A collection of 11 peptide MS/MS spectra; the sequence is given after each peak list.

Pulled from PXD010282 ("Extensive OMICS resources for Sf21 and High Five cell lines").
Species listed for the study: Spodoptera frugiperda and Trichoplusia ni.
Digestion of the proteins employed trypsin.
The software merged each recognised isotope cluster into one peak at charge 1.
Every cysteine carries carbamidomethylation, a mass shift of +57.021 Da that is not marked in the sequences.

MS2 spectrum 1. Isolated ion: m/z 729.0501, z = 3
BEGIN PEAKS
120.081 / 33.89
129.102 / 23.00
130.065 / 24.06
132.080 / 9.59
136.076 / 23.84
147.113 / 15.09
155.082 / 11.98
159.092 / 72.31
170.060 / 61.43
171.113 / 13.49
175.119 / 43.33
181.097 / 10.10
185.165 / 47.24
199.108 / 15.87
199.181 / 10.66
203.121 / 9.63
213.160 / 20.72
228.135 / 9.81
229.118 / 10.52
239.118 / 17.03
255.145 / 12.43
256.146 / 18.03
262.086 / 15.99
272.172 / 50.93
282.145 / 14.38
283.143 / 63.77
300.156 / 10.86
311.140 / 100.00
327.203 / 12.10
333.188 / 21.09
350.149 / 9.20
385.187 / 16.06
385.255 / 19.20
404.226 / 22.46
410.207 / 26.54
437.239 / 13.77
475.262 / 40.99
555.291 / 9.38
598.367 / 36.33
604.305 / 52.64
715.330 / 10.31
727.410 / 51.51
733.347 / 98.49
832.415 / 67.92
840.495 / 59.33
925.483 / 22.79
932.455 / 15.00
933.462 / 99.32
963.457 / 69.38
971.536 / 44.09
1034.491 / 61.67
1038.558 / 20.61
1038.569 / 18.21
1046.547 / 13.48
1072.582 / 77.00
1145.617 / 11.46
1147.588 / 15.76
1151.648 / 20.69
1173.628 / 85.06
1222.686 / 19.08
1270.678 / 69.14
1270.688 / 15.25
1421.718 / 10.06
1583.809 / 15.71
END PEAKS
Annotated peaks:
  175.119 y1 +R
  333.188 y3 +GT
  404.226 y4 +A
  475.262 y5 +A
  604.305 y6 +E
  733.347 y7 +E
  832.415 y8 +V
  963.457 y9 +M
  1034.491 y10 +A
  1147.588 y11 +L
  1583.809 y15
  213.160 b2 +VL
  327.203 b3 +N
  925.483 b8
  1038.569 b9 +I
  1151.648 b10 +L
  1222.686 b11 +A
  715.330 y7-H2O
  185.165 a2
  437.239 int. PPEI
Top candidate: VLNM[Oxidation]KPPEILAMVEEAAGTR
ID confidence: 0.99
Mods: oxidation on M4
Calculated mass: 2184.1283 Da
Error: +0.1 ppm
Taxon: Spodoptera frugiperda
Order not fixed by the main ion series: V1-L2, M4-K5, P6-E8, G18-T19

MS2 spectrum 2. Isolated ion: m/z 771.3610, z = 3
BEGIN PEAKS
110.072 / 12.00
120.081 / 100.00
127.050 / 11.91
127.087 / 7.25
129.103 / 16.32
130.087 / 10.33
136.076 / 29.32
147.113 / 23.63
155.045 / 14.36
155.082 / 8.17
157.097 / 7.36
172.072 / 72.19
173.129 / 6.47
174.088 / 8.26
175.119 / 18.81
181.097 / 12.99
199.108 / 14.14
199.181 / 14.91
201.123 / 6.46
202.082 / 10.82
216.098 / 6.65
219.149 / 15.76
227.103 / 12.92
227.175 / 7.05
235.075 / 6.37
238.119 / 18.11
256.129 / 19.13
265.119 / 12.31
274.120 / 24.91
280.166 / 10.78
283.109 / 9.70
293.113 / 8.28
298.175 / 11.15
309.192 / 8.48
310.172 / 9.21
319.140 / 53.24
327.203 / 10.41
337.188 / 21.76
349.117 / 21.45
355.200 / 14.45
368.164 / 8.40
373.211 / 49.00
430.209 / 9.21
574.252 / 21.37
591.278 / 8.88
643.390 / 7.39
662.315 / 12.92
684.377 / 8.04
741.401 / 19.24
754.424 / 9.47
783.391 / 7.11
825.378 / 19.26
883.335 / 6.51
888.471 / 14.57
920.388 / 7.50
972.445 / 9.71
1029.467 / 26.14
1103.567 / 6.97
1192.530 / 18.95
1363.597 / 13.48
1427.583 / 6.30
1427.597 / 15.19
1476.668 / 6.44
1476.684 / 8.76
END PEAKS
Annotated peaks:
  147.113 y1 +K
  1427.597 y11
  172.072 b2 +GN
  319.140 b3 +F
  129.103 y1-H2O
  130.087 y1-NH3
  920.388 y7-CH4SO
  1363.597 y11-CH4SO
  1476.684 y12-CH4SO
  155.045 b2-NH3
  238.119 int. GPT-H2O
  256.129 int. GPT
  280.166 int. PTV-H2O
  298.175 int. PTV
  355.200 int. VGPT
  110.072 imm. H
  120.081 imm. F
  136.076 imm. Y
Top candidate: GNFVGPTVITDVQTHM[Oxidation]ECYK
ID confidence: 0.90
Mods: oxidation on M16
Calculated mass: 2311.0613 Da
Error: -0.1 ppm
Taxon: Spodoptera frugiperda
Order not fixed by the main ion series: G1-N2, V4-I9, T10-Y19

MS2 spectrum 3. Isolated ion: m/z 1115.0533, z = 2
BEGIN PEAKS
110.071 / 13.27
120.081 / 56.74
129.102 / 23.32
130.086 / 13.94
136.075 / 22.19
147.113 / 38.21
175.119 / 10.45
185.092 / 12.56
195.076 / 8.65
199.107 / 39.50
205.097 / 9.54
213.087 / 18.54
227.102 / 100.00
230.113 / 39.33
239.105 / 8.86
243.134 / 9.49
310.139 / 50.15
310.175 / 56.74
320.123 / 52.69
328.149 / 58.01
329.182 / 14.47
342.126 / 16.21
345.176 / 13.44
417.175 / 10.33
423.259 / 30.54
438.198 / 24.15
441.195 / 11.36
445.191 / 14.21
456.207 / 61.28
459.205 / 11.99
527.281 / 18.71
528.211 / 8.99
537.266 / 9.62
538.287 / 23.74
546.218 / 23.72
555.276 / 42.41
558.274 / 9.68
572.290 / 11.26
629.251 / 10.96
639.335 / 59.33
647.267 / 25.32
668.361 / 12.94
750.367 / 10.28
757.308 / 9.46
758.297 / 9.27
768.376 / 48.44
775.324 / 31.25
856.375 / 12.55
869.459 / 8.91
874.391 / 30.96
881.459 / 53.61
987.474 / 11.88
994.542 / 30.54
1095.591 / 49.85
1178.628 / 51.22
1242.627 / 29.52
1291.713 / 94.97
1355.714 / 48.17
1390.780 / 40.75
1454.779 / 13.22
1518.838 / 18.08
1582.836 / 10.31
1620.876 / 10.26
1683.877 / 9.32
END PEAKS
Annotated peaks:
  147.113 y1 +K
  310.175 y2 +Y
  423.259 y3 +L
  538.287 y4 +D
  639.335 y5 +T
  768.376 y6 +E
  881.459 y7 +L
  994.542 y8 +L
  1095.591 y9 +T
  1242.627 y10 +M[Oxidation]
  1355.714 y11 +L
  1454.779 y12 +V
  1582.836 y13 +Q
  1683.877 y14 +T
  205.097 b2 +FG
  320.123 b3 +D
  417.175 b4 +P
  546.218 b5 +E
  647.267 b6 +T
  775.324 b7 +Q
  874.391 b8 +V
  987.474 b9 +L
  129.102 y1-H2O
  130.086 y1-NH3
  750.367 y6-H2O
  1178.628 y10-CH4SO
  1291.713 y11-CH4SO
  1390.780 y12-CH4SO
  1518.838 y13-CH4SO
  528.211 b5-H2O
  629.251 b6-H2O
  757.308 b7-H2O
  758.297 b7-NH3
  856.375 b8-H2O
  185.092 int. DP-CO
  199.107 int. PE-CO
  213.087 int. DP
  227.102 int. PE
  230.113 int. TQ
  243.134 int. LE
  310.139 int. PET-H2O
  328.149 int. PET
  329.182 int. TQV
  342.126 int. DPE
  456.207 int. PETQ
  459.205 int. LETD
  555.276 int. PETQV
  668.361 int. PETQVL
  120.081 imm. F
  136.075 imm. Y
Top candidate: FGDPETQVLM[Oxidation]TLLETDLYK
ID confidence: 0.99
Mods: oxidation on M10
Calculated mass: 2228.0923 Da
Error: -0.1 ppm
Order not fixed by the main ion series: F1-G2

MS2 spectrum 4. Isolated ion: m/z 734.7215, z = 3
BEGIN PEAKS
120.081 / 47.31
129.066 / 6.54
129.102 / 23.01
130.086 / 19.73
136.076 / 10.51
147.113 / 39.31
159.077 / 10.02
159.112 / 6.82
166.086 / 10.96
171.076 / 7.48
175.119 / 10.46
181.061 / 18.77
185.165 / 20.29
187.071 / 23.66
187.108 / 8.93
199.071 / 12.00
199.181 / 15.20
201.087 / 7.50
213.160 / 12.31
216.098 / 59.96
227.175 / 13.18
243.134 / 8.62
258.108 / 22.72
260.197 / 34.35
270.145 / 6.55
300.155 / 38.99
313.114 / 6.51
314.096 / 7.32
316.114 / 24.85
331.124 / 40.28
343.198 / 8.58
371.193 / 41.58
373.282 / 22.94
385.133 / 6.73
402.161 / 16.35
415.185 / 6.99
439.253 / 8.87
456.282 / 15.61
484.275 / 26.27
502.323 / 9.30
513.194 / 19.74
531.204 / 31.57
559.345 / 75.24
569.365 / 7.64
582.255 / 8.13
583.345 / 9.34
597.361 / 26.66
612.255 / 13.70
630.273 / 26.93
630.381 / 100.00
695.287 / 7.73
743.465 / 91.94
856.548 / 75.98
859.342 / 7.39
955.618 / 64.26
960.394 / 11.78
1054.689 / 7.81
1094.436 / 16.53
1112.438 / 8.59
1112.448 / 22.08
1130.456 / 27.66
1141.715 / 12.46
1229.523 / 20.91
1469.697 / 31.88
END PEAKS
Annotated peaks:
  147.113 y1 +K
  260.197 y2 +L
  373.282 y3 +L
  502.323 y4 +E
  559.345 y5 +G
  630.381 y6 +A
  743.465 y7 +L
  856.548 y8 +I
  955.618 y9 +V
  1054.689 y10 +V
  1141.715 y11 +S
  216.098 b2 +SQ
  331.124 b3 +D
  402.161 b4 +A
  531.204 b5 +E
  630.273 b6 +V
  859.342 b9 +GDG
  960.394 b10 +T
  129.102 y1-H2O
  130.086 y1-NH3
  199.071 b2-NH3
  313.114 b3-H2O
  314.096 b3-NH3
  385.133 b4-NH3
  513.194 b5-H2O
  1130.456 b12-H2O
  1229.523 b13-H2O
  129.066 int. AG
  159.077 int. GT
  159.112 int. SV-CO
  185.165 int. VI-CO
  187.071 int. DA
  187.108 int. SV
  199.181 int. IL-CO
  201.087 int. AE
  213.160 int. VI
  227.175 int. IL
  243.134 int. EL
  258.108 int. AGE
  300.155 int. AEV
  316.114 int. DAE
  371.193 int. LAGE
  415.185 int. DAEV
Top candidate: SQDAEVGDGTTSVVILAGELLK
ID confidence: 0.99
Mods: none
Calculated mass: 2201.1427 Da
Error: -0.0 ppm
Order not fixed by the main ion series: S1-Q2, G7-G9

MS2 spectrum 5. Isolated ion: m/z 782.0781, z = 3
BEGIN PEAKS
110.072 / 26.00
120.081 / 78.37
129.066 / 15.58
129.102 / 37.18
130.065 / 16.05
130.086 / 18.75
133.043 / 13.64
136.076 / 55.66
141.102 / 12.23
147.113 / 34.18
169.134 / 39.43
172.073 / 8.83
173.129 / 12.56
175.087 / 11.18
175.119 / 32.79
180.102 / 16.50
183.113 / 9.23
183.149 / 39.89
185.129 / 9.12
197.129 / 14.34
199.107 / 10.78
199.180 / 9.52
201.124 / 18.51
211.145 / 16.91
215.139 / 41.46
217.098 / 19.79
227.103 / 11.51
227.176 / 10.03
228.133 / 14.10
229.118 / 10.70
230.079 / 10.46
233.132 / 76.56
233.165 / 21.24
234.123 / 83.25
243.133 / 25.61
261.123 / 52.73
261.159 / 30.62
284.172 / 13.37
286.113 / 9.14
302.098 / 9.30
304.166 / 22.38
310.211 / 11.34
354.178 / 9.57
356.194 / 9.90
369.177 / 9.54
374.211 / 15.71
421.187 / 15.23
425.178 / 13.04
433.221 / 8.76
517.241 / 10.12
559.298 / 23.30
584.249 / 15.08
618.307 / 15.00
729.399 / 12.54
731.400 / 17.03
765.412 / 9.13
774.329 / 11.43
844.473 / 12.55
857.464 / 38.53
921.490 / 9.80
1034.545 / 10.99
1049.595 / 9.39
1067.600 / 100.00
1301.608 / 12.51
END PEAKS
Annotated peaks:
  147.113 y1 +K
  284.172 y2 +H
  559.298 y5 +GFA
  729.399 y7 +GI
  857.464 y9 +GA
  1067.600 y11 +PL
  425.178 b3 +NFY
  129.102 y1-H2O
  130.086 y1-NH3
  234.123 a2
  228.133 int. VGA
  286.113 int. GGNG
  310.211 int. VPL
  356.194 int. VGAQ
  110.072 imm. H
  120.081 imm. F
  136.076 imm. Y
Top candidate: NFYGGNGIVGAQVPLGAGIGFAHK
ID confidence: 0.90
Mods: none
Calculated mass: 2343.2124 Da
Error: +0.0 ppm
Order not fixed by the main ion series: N1-Y3, G4-V13, P14-L15, G16-A17, G18-I19, G20-A22

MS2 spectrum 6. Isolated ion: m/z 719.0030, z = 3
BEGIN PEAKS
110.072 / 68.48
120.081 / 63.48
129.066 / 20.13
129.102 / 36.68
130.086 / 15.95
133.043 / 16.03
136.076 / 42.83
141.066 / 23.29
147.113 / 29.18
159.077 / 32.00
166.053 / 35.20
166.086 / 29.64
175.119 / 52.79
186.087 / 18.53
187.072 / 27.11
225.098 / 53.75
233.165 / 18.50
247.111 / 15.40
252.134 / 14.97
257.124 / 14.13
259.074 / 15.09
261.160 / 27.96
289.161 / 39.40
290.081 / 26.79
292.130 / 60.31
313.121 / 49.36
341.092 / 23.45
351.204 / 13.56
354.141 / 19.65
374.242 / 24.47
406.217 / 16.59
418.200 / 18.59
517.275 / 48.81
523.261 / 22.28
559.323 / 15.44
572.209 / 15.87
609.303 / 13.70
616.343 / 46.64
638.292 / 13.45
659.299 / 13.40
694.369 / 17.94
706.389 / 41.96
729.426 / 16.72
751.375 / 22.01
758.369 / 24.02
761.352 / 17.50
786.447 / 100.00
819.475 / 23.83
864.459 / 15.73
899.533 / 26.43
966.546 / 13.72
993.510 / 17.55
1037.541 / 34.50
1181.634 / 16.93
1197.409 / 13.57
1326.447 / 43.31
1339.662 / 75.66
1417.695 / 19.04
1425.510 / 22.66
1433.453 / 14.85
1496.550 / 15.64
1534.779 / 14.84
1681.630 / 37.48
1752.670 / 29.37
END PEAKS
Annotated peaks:
  147.113 y1 +K
  374.242 y3 +NI
  559.323 y5 +NA
  706.389 y6 +F
  819.475 y7 +L
  966.546 y8 +F
  1181.634 y11 +GSA
  187.072 b2 +GE
  129.102 y1-H2O
  130.086 y1-NH3
  159.077 a2
  110.072 imm. H
  120.081 imm. F
Top candidate: GEM[Oxidation]M[Oxidation]DLQHGSAFLFNANIK
ID confidence: 0.90
Mods: oxidation on M3 and oxidation on M4
Calculated mass: 2153.9874 Da
Error: -0.1 ppm
Taxon: Spodoptera frugiperda
Order not fixed by the main ion series: G1-E2, M3-H8, G9-A11, N15-A16, N17-I18

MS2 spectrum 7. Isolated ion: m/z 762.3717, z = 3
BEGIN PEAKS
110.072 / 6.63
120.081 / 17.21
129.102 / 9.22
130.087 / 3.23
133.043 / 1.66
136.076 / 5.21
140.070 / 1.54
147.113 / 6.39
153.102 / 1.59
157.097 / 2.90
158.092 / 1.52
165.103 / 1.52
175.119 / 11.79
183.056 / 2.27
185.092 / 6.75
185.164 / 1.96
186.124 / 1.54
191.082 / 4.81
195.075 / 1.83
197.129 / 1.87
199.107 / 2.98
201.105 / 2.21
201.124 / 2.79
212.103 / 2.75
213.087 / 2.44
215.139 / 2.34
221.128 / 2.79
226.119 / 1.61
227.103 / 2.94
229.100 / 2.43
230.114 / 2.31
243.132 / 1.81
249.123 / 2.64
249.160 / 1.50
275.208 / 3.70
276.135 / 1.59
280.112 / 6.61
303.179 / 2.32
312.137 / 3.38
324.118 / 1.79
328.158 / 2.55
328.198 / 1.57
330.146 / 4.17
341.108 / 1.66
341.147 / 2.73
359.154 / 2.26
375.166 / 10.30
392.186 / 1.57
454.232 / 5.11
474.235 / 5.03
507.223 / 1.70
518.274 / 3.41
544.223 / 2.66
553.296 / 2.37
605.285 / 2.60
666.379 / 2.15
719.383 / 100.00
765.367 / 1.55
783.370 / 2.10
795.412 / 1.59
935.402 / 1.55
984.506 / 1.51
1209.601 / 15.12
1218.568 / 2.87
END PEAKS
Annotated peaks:
  147.113 y1 +K
  275.208 y2 +K
  553.296 y4 +YD
  666.379 y5 +I
  1209.601 y10
  230.114 b2 +QT
  359.154 b3 +E
  129.102 y1-H2O
  130.087 y1-NH3
  212.103 b2-H2O
  213.087 b2-NH3
  341.147 b3-H2O
  454.232 b4-H2O
  783.370 b7-H2O
  312.137 int. PMT-H2O
  330.146 int. PMT
  474.235 int. TFQP
  544.223 int. PETTD
  120.081 imm. F
  136.076 imm. Y
Top candidate: QTELPMTFQPETTDIYDKK
ID confidence: 0.90
Mods: none
Calculated mass: 2284.0933 Da
Error: -0.0 ppm
Order not fixed by the main ion series: Q1-T2, L4-Q9, P10-D14, Y16-D17

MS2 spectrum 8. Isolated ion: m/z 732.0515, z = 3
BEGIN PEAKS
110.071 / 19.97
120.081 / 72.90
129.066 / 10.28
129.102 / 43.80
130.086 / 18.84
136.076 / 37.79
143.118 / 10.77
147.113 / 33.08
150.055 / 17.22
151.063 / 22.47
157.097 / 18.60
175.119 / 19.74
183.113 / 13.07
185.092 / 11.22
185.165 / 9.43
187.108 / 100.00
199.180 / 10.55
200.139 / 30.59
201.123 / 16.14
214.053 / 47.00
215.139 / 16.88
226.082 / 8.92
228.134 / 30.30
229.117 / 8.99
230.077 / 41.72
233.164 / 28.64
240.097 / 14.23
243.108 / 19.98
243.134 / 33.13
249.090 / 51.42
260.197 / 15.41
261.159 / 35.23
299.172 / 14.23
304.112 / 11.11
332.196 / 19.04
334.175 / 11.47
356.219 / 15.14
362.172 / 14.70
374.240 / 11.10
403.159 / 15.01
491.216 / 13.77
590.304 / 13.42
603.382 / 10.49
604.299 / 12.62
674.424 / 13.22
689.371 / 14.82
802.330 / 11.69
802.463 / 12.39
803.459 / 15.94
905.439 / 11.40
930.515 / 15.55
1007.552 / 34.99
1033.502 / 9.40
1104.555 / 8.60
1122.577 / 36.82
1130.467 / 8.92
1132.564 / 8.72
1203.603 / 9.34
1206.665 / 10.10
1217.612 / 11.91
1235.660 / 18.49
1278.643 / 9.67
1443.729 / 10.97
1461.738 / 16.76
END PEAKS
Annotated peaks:
  147.113 y1 +K
  260.197 y2 +I
  374.240 y3 +N
  603.382 y5 +TK
  674.424 y6 +A
  803.459 y7 +E
  1007.552 y9 +GF
  1122.577 y10 +D
  1235.660 y11 +L
  249.090 b2 +TM[Oxidation]
  362.172 b3 +L
  491.216 b4 +E
  604.299 b5 +L
  129.102 y1-H2O
  130.086 y1-NH3
  185.092 b2-CH4SO
  334.175 a3
  356.219 int. LEL
  120.081 imm. F
Top candidate: TM[Oxidation]LELLNQLDGFEATKNIK
ID confidence: 0.99
Mods: oxidation on M2
Calculated mass: 2193.1351 Da
Error: -1.1 ppm
Order not fixed by the main ion series: T1-M2, L6-Q8, G11-F12, T15-K16

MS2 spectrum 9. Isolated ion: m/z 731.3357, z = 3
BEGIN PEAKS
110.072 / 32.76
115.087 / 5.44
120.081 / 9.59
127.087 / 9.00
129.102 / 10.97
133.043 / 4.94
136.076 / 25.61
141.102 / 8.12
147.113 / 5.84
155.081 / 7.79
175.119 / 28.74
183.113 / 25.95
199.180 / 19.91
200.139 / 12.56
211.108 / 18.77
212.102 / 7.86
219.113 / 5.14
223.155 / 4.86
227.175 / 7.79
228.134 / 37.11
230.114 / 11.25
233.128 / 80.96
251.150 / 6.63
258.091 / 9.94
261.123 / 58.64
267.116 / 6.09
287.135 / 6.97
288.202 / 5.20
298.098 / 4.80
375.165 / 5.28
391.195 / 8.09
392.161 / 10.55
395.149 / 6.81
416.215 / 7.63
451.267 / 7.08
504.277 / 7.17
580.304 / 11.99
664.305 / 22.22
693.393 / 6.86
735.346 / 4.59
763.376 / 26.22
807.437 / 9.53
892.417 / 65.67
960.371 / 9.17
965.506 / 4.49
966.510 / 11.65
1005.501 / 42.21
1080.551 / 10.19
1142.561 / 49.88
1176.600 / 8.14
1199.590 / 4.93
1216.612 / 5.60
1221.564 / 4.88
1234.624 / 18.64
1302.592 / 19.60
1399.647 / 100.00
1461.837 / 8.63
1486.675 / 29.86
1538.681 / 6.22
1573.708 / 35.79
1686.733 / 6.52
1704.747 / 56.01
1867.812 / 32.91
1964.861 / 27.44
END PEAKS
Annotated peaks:
  175.119 y1 +R
  391.195 y3 +SE
  504.277 y4 +L
  664.305 y5 +C
  763.376 y6 +V
  892.417 y7 +E
  1005.501 y8 +I
  1142.561 y9 +H
  1302.592 y10 +C
  1399.647 y11 +P
  1486.675 y12 +S
  1573.708 y13 +S
  1704.747 y14 +M
  1867.812 y15 +Y
  1964.861 y16 +P
  228.134 b2 +IN
  287.135 y2-NH3
  1686.733 y14-H2O
  211.108 b2-NH3
  200.139 a2
  212.102 int. NP
  223.155 int. HI-CO
  233.128 int. PY-CO
  251.150 int. HI
  258.091 int. PC
  261.123 int. PY
  298.098 int. CH
  375.165 int. NPY
  392.161 int. PYM
  395.149 int. PCH
  110.072 imm. H
  133.043 imm. C(cam)
  136.076 imm. Y
Top candidate: INPYMSSPCHIEVCLSER
ID confidence: 0.99
Mods: only the fixed ones
Calculated mass: 2190.9860 Da
Error: -0.3 ppm
Order not fixed by the main ion series: I1-N2, S16-E17

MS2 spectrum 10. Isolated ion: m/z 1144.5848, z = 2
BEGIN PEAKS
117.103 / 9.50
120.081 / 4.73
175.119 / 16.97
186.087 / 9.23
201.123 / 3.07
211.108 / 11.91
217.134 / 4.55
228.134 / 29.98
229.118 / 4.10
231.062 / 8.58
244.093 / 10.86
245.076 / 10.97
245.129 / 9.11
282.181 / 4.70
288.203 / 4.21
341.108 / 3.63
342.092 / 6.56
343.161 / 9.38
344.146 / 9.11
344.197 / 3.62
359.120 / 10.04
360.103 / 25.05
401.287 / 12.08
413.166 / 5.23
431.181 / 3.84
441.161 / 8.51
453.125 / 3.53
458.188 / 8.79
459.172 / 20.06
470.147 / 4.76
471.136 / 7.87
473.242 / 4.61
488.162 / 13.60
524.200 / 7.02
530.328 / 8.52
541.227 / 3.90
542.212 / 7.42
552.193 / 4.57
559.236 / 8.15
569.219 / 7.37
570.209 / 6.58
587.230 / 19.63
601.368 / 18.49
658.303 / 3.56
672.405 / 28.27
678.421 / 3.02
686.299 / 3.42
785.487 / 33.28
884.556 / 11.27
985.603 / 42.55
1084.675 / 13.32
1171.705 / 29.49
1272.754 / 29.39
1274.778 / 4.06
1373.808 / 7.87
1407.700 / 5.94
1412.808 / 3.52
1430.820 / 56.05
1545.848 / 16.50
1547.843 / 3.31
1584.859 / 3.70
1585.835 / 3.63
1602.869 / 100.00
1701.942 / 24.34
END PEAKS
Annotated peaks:
  175.119 y1 +R
  288.203 y2 +L
  401.287 y3 +L
  530.328 y4 +E
  601.368 y5 +A
  672.405 y6 +A
  785.487 y7 +L
  884.556 y8 +V
  985.603 y9 +T
  1084.675 y10 +V
  1171.705 y11 +S
  1272.754 y12 +T
  1373.808 y13 +T
  1430.820 y14 +G
  1545.848 y15 +D
  1602.869 y16 +G
  1701.942 y17 +V
  228.134 b2 +VQ
  343.161 b3 +D
  458.188 b4 +D
  587.230 b5 +E
  686.299 b6 +V
  1412.808 y14-H2O
  1584.859 y16-H2O
  1585.835 y16-NH3
  211.108 b2-NH3
  441.161 b4-NH3
  569.219 b5-H2O
  570.209 b5-NH3
  559.236 a5
  658.303 a6
  201.123 int. VT
  229.118 int. EV
  231.062 int. DD
  244.093 int. QD
  245.076 int. DE
  342.092 int. DDE-H2O
  344.146 int. DEV
  359.120 int. QDD
  360.103 int. DDE
  459.172 int. DDEV
  488.162 int. QDDE
Top candidate: VQDDEVGDGTTSVTVLAAELLR
ID confidence: 0.99
Mods: none
Calculated mass: 2287.1543 Da
Error: +0.3 ppm
Order not fixed by the main ion series: V1-Q2

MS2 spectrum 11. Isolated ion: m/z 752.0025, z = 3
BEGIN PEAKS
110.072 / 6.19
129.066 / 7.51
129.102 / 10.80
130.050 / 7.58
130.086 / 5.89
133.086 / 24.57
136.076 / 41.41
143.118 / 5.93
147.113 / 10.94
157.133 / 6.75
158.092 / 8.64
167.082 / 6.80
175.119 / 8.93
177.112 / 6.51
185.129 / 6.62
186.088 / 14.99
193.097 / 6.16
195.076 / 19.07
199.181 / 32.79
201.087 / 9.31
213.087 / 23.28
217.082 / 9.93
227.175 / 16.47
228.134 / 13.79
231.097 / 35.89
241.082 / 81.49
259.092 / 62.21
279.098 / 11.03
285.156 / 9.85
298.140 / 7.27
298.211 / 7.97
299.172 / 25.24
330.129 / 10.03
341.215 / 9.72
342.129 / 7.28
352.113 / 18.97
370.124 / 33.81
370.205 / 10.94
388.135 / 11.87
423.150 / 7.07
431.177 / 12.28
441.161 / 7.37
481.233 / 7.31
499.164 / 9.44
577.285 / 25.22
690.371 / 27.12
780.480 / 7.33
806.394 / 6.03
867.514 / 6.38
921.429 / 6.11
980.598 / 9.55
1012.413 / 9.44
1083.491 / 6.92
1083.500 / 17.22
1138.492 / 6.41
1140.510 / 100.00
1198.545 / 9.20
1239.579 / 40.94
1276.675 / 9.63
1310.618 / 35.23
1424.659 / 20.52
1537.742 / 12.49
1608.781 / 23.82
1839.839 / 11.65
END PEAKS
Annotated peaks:
  147.113 y1 +K
  577.285 y5
  690.371 y6 +I
  1083.491 y9 +YDD
  1140.510 y10 +G
  1239.579 y11 +V
  1310.618 y12 +A
  1424.659 y13 +N
  1537.742 y14 +L
  1608.781 y15 +A
  259.092 b2 +EE
  388.135 b3 +E
  129.102 y1-H2O
  130.086 y1-NH3
  241.082 b2-H2O
  370.124 b3-H2O
  499.164 b4-H2O
  231.097 a2
  157.133 int. AL-CO
  158.092 int. NA-CO
  185.129 int. AL
  186.088 int. NA
  201.087 int. EA
  228.134 int. LN
  279.098 int. YD
  285.156 int. NAV
  299.172 int. ALN
  330.129 int. EEA
  136.076 imm. Y
Top candidate: EEEEEALNAVGYDDIGGCRK
ID confidence: 0.99
Mods: only the fixed ones
Calculated mass: 2252.9856 Da
Error: +0.1 ppm
Order not fixed by the main ion series: Y12-D14, G16-R19